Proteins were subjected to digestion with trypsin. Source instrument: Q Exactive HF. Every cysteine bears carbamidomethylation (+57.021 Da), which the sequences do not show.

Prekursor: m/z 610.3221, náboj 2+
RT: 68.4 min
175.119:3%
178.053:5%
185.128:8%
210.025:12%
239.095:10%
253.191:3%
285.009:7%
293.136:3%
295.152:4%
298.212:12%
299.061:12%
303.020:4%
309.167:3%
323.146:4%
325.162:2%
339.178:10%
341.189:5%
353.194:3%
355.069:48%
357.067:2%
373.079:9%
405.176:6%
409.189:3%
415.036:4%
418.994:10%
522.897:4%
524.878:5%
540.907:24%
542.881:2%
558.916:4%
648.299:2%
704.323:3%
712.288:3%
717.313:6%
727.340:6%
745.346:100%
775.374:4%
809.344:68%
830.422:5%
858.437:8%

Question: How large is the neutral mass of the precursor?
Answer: That works out to 1218.630 Da: (m/z − 1.00728) × 2.

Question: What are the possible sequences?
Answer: LALLPTSDM[Oxidation]SR
Confidence: 0.99

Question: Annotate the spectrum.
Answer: 745.346 (y7-CH4SO), 809.344 (y7), 298.212 (b3), 185.128 (b2), 858.437 (y8-CH4SO), 405.176 (y7++), 712.288 (y6), 175.119 (y1), 409.189 (y3), 648.299 (y6-CH4SO)

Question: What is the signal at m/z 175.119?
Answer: The peak at m/z 175.119 belongs to y1, i.e. the last residue (R), charge 1+.